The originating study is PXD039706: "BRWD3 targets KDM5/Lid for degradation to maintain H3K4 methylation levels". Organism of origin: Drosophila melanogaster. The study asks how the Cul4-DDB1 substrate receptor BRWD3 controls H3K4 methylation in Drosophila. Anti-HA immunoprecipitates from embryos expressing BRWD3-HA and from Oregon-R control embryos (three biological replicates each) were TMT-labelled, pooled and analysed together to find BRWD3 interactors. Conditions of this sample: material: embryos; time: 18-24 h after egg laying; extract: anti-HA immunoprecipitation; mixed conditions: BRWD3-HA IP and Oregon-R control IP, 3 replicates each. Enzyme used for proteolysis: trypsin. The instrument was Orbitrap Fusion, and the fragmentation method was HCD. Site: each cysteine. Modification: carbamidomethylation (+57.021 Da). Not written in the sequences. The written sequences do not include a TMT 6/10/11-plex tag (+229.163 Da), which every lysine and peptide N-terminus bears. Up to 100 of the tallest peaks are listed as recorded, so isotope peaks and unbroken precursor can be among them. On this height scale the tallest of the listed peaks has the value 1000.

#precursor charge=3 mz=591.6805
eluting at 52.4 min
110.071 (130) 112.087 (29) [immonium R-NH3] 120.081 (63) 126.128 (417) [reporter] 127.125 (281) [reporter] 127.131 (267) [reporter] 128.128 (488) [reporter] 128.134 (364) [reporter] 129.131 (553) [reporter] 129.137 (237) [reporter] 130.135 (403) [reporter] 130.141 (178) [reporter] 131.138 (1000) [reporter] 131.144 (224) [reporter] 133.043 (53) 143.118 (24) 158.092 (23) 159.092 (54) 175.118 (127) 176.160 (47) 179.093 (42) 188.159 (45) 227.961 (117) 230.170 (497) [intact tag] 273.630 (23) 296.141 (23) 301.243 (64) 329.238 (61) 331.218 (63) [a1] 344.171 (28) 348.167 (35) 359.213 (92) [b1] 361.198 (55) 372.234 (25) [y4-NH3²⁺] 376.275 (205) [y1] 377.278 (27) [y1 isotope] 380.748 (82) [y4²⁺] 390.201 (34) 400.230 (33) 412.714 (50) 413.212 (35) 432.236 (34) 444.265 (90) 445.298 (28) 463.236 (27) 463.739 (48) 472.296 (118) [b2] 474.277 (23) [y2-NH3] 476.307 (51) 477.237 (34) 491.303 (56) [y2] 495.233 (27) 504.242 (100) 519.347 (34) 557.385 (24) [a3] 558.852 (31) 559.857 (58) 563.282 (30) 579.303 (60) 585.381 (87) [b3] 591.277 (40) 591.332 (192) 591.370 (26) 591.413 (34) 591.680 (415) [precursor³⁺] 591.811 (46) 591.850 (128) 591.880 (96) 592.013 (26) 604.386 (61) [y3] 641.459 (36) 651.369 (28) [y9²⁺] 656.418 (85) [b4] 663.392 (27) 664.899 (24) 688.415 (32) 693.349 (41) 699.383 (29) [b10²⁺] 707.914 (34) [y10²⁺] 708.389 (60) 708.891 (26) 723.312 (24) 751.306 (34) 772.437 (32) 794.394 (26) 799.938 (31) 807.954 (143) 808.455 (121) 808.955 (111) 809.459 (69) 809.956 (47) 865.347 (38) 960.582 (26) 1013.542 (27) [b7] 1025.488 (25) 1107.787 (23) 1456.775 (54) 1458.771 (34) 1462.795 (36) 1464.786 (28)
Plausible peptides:
#1 ELIAQNDRLDK (99%)
Calculated monoisotopic mass: 1772.0198 Da